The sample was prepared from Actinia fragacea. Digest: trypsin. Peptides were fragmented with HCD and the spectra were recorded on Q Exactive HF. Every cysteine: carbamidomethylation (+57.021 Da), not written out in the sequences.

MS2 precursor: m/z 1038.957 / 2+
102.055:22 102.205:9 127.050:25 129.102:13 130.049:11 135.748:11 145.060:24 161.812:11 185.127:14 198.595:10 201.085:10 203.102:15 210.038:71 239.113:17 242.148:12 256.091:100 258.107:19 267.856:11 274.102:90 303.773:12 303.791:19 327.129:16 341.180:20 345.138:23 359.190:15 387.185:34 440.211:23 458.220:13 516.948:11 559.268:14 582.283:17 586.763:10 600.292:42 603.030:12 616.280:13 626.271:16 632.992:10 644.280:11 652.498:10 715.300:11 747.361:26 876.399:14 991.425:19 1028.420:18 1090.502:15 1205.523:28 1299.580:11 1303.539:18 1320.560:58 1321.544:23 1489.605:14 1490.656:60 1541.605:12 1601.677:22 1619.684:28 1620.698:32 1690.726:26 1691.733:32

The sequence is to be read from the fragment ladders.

The neutral mass is 2075.899 Da for the 2+ precursor at m/z 1038.957.

The y ions, taken from the C-terminus, build up from water plus a proton (19.018):
y 600.292: +581.274 = an unread stretch
y 747.361: +147.069 = F
y 876.399: +129.038 = E
y 991.425: +115.026 = D
y 1090.502: +99.077 = V
y 1205.523: +115.021 = D
y 1320.560: +115.037 = D
y 1490.656: +170.096 = maybe A + V, or G + L/I; order not shown
y 1619.684: +129.028 = E
y 1690.726: +71.042 = A
Step from the final y ion to the whole peptide (MH+): 386.18 = an unread stretch

Reading from the N-terminal end, the b series starts at a proton (1.007):
b2 145.060: +144.053 = maybe G + S; order not shown
b3 274.102: +129.042 = E
b4 387.185: +113.083 = L/I
b5 458.220: +71.035 = A
b 644.280: +186.060 = maybe W, or A + D, or E + G; order not shown

Across the two ladders, b 644.280 to the complement of y 1490.656: 57.02 = G
Across the two ladders, b 644.280 to the complement of y 1320.560: 113.07 = L/I

Sequence with mass gaps: <144.053>ELAEGLDDVDEF<581.274>. Mass does not tell L from I, so L stands for either.

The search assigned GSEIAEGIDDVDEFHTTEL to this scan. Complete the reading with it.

- GS: calculated 144.053, observed 144.053
- HTTEL: calculated 581.281, observed 581.274
Total: 2075.917 Da calculated, 2075.899 Da from the precursor.

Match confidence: firm
Assigned peaks: y5 at 600.292; y6 at 747.361; y7 at 876.399; y8 at 991.425; y9 at 1090.502; y10 at 1205.523; y11 at 1320.560; y13 at 1490.656; y14 at 1619.684; y15 at 1690.726; b2 at 145.060; b3 at 274.102; b4 at 387.185; b5 at 458.220; b7 at 644.280; y5-H2O at 582.283; y14-H2O at 1601.677; b2-H2O at 127.050; b3-H2O at 256.091; b5-H2O at 440.211; b7-H2O at 626.271; a4 at 359.190; internal IA at 185.127; internal AE at 201.085; internal TT at 203.102; internal HT at 239.113; internal AEG at 258.107; E immonium at 102.055; y14 M+1 at 1620.698; y15 M+1 at 1691.733